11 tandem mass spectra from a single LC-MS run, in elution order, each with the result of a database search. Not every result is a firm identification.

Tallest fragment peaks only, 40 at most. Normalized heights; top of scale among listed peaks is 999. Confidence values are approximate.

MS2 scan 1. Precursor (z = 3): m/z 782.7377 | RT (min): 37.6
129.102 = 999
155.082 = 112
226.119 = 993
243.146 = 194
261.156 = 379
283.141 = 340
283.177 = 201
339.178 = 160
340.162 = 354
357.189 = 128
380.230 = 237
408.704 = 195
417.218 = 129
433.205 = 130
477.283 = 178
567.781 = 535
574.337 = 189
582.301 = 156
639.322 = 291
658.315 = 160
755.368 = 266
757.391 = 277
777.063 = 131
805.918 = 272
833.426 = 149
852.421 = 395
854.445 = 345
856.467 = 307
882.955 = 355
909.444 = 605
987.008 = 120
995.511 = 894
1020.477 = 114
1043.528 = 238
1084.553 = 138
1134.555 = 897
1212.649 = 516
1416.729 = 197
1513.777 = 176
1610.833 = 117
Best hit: GGNKPQGPPPPGKPQGPPPQGDNK [high]
Bond coverage: 14 of 23
Fragment ions: y2 = 261.16 | y4 = 433.21 | y6 = 658.32 | y7 = 755.37 | y8 = 852.42 | y9 = 909.44 | y11 = 1134.56 | y11++ = 567.78 | y14 = 1416.73 | y15 = 1513.78 | y15++ = 757.39 | y16 = 1610.83 | y16++ = 805.92 | y17++ = 854.45 | y18++ = 882.96 | y20++ = 995.51 | b4 = 357.19 | b6 = 582.30 | b7 = 639.32 | b9 = 833.43 | b9++ = 417.22 | b12 = 1084.55 | b13 = 1212.65 | b22++ = 1043.53 | y1-H2O = 129.10 | y2-H2O = 243.15 | y10-NH3 = 1020.48 | y20-NH3++ = 987.01 | b4-H2O = 339.18 | b4-NH3 = 340.16 | b6-NH3++ = 283.14 | b9-NH3++ = 408.70 | p-NH3+++ = 777.06 | int(GP) = 155.08 | int(PQ) = 226.12 | int(PGK) = 283.18 | int(PPGK) = 380.23 | int(PPPGK) = 477.28 | int(PPPPGK) = 574.34

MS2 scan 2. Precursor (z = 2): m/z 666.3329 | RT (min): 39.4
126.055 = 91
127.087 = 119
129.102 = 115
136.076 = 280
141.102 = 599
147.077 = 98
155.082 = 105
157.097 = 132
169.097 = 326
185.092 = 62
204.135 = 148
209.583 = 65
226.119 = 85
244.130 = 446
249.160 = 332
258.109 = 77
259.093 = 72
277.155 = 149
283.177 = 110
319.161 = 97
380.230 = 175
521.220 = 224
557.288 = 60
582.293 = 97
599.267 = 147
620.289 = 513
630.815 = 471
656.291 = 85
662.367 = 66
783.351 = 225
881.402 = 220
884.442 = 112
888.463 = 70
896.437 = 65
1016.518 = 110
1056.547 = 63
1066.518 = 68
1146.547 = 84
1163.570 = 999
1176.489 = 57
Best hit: APPGKPQGPPQ[Deamidated]QE [fairly high]
Bond coverage: 7 of 12
Fragment ions: y5 = 599.27 | y6 = 656.29 | y8 = 881.40 | y10 = 1066.52 | y11 = 1163.57 | y11++ = 582.29 | y12++ = 630.82 | b2 = 169.10 | b11 = 1056.55 | y2-H2O = 258.11 | y2-NH3 = 259.09 | y11-NH3 = 1146.55 | a2 = 141.10 | int(PG-CO) = 127.09 | int(PG) = 155.08 | int(PQ) = 226.12 | int(PGK) = 283.18 | int(PPGK) = 380.23

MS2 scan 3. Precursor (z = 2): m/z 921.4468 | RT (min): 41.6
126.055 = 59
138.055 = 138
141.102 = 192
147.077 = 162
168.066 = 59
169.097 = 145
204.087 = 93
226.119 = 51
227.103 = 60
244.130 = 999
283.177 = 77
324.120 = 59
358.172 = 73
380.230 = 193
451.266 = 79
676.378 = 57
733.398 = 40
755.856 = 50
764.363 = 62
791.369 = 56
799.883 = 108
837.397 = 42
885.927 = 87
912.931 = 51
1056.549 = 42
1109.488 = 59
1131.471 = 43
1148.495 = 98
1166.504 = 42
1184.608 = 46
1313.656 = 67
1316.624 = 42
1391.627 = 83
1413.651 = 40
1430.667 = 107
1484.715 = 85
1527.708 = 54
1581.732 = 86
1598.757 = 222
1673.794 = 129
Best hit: APPGKPQGPPQ[Deamidated]QEGNNPQ [fairly high]
Bond coverage: 11 of 17
Fragment ions: y1 = 147.08 | y2 = 244.13 | y3 = 358.17 | y10 = 1109.49 | y11 = 1166.50 | y13 = 1391.63 | y16 = 1673.79 | y16++ = 837.40 | y17++ = 885.93 | b2 = 169.10 | b5 = 451.27 | b7 = 676.38 | b8 = 733.40 | b11 = 1056.55 | b12 = 1184.61 | b13 = 1313.66 | b15 = 1484.72 | b16 = 1598.76 | b16++ = 799.88 | y2-H2O = 226.12 | y2-NH3 = 227.10 | y11-H2O = 1148.50 | b16-NH3 = 1581.73 | b16-NH3++ = 791.37 | a2 = 141.10 | p-NH3++ = 912.93 | int(PGK) = 283.18 | int(PPGK) = 380.23

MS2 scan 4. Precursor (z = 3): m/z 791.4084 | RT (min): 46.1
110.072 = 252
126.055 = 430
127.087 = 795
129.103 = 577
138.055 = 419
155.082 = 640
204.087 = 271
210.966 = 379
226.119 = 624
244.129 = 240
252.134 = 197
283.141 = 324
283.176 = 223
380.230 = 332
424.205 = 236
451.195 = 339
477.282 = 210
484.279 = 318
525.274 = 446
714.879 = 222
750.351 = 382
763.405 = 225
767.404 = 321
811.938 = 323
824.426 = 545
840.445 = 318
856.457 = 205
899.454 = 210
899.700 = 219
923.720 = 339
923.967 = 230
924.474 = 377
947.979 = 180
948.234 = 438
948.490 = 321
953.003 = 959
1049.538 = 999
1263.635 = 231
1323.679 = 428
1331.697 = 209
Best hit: [Gln->pyro-Glu]-QGGNKPQGPPPPGKPQGPPPQGGSK [fairly high]
Bond coverage: 10 of 24
Fragment ions: y8 = 767.40 | y9 = 824.43 | y11 = 1049.54 | y11++ = 525.27 | y14 = 1331.70 | y15++ = 714.88 | y16++ = 763.41 | y17++ = 811.94 | y18++ = 840.45 | y20++ = 953.00 | b6++ = 283.14 | b8 = 750.35 | b9++ = 424.21 | b14 = 1323.68 | y1-H2O = 129.10 | b5-NH3 = 451.20 | int(GP-CO) = 127.09 | int(GP) = 155.08 | int(PQ) = 226.12 | int(GPP) = 252.13 | int(PGK) = 283.18 | int(PPGK) = 380.23 | int(PPPGK) = 477.28

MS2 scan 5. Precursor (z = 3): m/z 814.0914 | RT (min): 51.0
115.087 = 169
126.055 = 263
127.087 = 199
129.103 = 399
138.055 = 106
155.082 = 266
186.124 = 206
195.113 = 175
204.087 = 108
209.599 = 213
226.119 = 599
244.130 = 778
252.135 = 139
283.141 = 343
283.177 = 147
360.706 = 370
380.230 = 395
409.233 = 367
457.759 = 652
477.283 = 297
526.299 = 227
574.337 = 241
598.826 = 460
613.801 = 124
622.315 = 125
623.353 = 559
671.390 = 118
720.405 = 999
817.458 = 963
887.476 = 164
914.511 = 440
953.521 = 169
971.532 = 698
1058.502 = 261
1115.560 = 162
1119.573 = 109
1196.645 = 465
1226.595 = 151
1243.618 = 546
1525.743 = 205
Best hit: GQPKNGGQPPPGQPKGPPPPPGQPK picked at isotope +1 [fairly high]
Bond coverage: 9 of 24
Fragment ions: y5 = 526.30 | y6 = 623.35 | y7 = 720.41 | y7++ = 360.71 | y8 = 817.46 | y8++ = 409.23 | y9 = 914.51 | y9++ = 457.76 | y10 = 971.53 | b3 = 283.14 | b12 = 1115.56 | b13 = 1243.62 | b13++ = 622.32 | y1-H2O = 129.10 | b13-NH3 = 1226.60 | b13-NH3++ = 613.80 | int(PG-CO) = 127.09 | int(PG) = 155.08 | int(KG) = 186.12 | int(PP) = 195.11 | int(QP) = 226.12 | int(PPG) = 252.14 | int(PKG) = 283.18 | int(PKGP) = 380.23 | int(PKGPP) = 477.28 | int(PKGPPP) = 574.34

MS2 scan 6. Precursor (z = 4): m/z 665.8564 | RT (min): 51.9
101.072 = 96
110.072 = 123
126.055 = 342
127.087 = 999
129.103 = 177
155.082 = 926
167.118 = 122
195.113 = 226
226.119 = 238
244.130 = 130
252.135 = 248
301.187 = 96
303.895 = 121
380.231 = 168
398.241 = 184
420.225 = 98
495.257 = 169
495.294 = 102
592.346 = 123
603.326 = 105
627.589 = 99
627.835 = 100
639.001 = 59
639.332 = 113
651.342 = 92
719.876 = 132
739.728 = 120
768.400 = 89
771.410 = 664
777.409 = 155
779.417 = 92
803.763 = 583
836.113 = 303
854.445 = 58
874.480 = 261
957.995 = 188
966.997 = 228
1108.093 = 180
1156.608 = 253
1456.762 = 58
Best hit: GPPPPPGKPQGPPPQGGN[Deamidated]KPQGPPPPGK [low]; alternatively GPPPPPGKPQGPPPQ[Deamidated]GGNKPQGPPPPGK [low]
Fragment ions, assuming the first: y3 = 301.19 | y4 = 398.24 | y5 = 495.29 | y6 = 592.35 | y9 = 874.48 | y15 = 1456.76 | y16++ = 777.41 | y18++ = 854.45 | y20++ = 967.00 | y23++ = 1108.09 | y24++ = 1156.61 | y24+++ = 771.41 | y25+++ = 803.76 | y26+++ = 836.11 | b2 = 155.08 | b3 = 252.14 | y1-H2O = 129.10 | y4-H2O = 380.23 | a2 = 127.09 | int(PP-CO) = 167.12 | int(PP) = 195.11 | int(PQ) = 226.12 | int(N[Deamidated]K) = 244.13 | int(PPPQ) = 420.23 | Imm-Q = 101.07

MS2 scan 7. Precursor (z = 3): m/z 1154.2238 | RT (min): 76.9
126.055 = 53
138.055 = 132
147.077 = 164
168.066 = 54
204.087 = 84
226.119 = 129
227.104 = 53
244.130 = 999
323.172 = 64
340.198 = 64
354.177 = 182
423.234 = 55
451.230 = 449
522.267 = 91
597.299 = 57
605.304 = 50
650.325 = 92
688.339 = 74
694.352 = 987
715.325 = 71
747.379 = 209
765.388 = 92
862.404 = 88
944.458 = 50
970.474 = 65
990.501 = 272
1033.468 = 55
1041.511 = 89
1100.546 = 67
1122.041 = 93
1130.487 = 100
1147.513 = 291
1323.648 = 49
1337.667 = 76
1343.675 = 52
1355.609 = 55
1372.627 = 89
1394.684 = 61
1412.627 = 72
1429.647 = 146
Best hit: PQGPPQQEGNNPQGPPPPAGGNPQQPQAPPAGQPQ picked at isotope +1 [fairly high]
Bond coverage: 14 of 34
Fragment ions: y1 = 147.08 | y2 = 244.13 | y6 = 597.30 | y7 = 694.35 | y8 = 765.39 | y10 = 990.50 | y13 = 1343.68 | b2 = 226.12 | b6 = 605.30 | b8 = 862.40 | b10 = 1033.47 | b11 = 1147.51 | b13 = 1372.63 | b14 = 1429.65 | y2-NH3 = 227.10 | y3-H2O = 354.18 | b11-NH3 = 1130.49 | b13-NH3 = 1355.61 | b14-NH3 = 1412.63 | int(PPQ) = 323.17 | int(PPQQ) = 451.23 | int(PQQPQA) = 650.33

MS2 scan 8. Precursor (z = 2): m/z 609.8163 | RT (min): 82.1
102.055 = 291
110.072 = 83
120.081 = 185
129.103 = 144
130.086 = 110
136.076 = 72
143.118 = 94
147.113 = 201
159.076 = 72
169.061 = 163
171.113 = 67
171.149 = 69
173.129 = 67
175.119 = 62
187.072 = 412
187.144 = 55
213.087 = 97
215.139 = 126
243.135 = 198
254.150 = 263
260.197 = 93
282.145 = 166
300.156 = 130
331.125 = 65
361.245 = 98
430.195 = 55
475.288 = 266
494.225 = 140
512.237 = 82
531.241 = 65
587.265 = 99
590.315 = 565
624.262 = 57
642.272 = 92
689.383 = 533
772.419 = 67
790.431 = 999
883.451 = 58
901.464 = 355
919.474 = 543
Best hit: EGLETVDNTLK [high]
Bond coverage: 9 of 10
Fragment ions: y1 = 147.11 | y2 = 260.20 | y3 = 361.25 | y4 = 475.29 | y5 = 590.32 | y6 = 689.38 | y7 = 790.43 | y8 = 919.47 | b2 = 187.07 | b3 = 300.16 | y1-H2O = 129.10 | y1-NH3 = 130.09 | y7-H2O = 772.42 | y8-H2O = 901.46 | b2-H2O = 169.06 | b3-H2O = 282.15 | b5-H2O = 512.24 | a1 = 102.06 | a2 = 159.08 | int(GL-CO) = 143.12 | int(GL) = 171.11 | int(TL-CO) = 187.14 | int(TL) = 215.14 | int(LE) = 243.14 | int(DNT) = 331.13 | int(TVDN) = 430.20

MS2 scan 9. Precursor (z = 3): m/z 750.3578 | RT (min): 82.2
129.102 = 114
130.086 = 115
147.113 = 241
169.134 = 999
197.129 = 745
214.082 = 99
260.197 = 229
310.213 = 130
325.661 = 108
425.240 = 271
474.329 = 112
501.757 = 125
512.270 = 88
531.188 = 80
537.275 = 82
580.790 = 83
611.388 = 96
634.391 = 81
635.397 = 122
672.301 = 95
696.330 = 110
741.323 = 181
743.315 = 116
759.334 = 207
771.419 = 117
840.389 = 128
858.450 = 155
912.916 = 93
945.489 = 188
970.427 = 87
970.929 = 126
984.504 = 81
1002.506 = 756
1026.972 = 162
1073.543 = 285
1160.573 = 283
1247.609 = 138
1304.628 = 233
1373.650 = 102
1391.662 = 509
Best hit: PVLDSC[Carbamidomethyl]SVSGSSAGSSC[Carbamidomethyl]HTILK [high]
Bond coverage: 19 of 21
Fragment ions: y1 = 147.11 | y2 = 260.20 | y4 = 474.33 | y5 = 611.39 | y6 = 771.42 | y7 = 858.45 | y8 = 945.49 | y9 = 1002.51 | y9++ = 501.76 | y10 = 1073.54 | y10++ = 537.28 | y11 = 1160.57 | y11++ = 580.79 | y12 = 1247.61 | y13 = 1304.63 | y14 = 1391.66 | y14++ = 696.33 | y18++ = 912.92 | y19++ = 970.43 | y20++ = 1026.97 | b2 = 197.13 | b3 = 310.21 | b4 = 425.24 | b5 = 512.27 | b6 = 672.30 | b7 = 759.33 | y1-H2O = 129.10 | y1-NH3 = 130.09 | y14-H2O = 1373.65 | b7-H2O = 741.32 | b8-H2O = 840.39 | a2 = 169.13 | y19++ iso1 = 970.93

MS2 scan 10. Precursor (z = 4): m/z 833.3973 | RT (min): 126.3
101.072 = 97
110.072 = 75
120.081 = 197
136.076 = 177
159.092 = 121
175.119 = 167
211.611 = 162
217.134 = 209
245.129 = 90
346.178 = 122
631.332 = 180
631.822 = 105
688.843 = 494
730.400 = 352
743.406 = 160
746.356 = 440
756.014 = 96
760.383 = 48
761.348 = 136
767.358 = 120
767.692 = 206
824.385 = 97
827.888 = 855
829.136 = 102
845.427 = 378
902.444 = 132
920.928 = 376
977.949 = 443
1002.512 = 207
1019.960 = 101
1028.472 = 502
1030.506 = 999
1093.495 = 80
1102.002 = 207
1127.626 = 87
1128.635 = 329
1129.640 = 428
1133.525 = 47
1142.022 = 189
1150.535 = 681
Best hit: NFRNVVDGQPFTNWYDNGSNQVAFGRGNR picked at isotope +1 [fairly high]
Bond coverage: 14 of 28
Fragment ions: y1 = 175.12 | y12++ = 631.82 | y13++ = 688.84 | y14++ = 746.36 | y15++ = 827.89 | y16++ = 920.93 | y17++ = 977.95 | y18++ = 1028.47 | y19++ = 1102.00 | y20++ = 1150.54 | y20+++ = 767.36 | b5 = 631.33 | b6 = 730.40 | b7 = 845.43 | b8 = 902.44 | b9 = 1030.51 | y7-NH3 = 760.38 | y18-NH3++ = 1019.96 | y19-NH3++ = 1093.50 | y20-NH3++ = 1142.02 | a9 = 1002.51 | int(PF-CO) = 217.13 | int(PF) = 245.13 | int(PFT) = 346.18 | Imm-Q = 101.07 | Imm-F = 120.08 | Imm-Y = 136.08 | Imm-W = 159.09 | y20+++ iso1 = 767.69

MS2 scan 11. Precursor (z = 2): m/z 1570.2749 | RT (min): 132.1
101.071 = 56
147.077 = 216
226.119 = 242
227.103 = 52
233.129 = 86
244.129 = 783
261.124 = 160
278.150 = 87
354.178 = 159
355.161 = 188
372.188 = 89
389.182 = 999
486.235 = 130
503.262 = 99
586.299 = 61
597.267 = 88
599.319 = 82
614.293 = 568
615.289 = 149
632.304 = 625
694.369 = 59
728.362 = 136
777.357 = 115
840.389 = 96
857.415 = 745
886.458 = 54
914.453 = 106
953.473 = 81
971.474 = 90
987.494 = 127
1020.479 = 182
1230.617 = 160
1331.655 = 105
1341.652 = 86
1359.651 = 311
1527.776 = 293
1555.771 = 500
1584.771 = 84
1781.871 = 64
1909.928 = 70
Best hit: IGRFGYGYGPYQPVPEQPLYPQPYQPQ [high]
Bond coverage: 13 of 26
Fragment ions: y1 = 147.08 | y2 = 244.13 | y3 = 372.19 | y5 = 632.30 | y7 = 857.42 | y8 = 1020.48 | y10 = 1230.62 | y13 = 1584.77 | b6 = 694.37 | b8 = 914.45 | b9 = 971.47 | b12 = 1359.65 | b14 = 1555.77 | b16 = 1781.87 | b17 = 1909.93 | y2-H2O = 226.12 | y2-NH3 = 227.10 | y3-H2O = 354.18 | y3-NH3 = 355.16 | y7-NH3 = 840.39 | b9-H2O = 953.47 | a8 = 886.46 | a12 = 1331.66 | a14 = 1527.78 | int(PY-CO) = 233.13 | int(PY) = 261.12 | int(PYQ) = 389.18 | int(PYQP) = 486.24 | int(PLYPQ) = 599.32 | int(PQPYQ) = 614.29 | int(PEQPLY) = 728.36 | Imm-Q = 101.07

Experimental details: Organism of origin: Homo sapiens. The study compares the metaproteome (human and bacterial proteins) of chewing-stimulated saliva from patients with periodontitis, patients with dental caries and orally healthy individuals, with 10 subjects per group. Each saliva sample was analysed once by shotgun proteomics. Experimental condition: material: stimulated saliva; extract: LysC and trypsin digest; method: nano-LC C18 reversed phase, Q Exactive HF, top12 DDA HCD. Precursor fragmentation: HCD.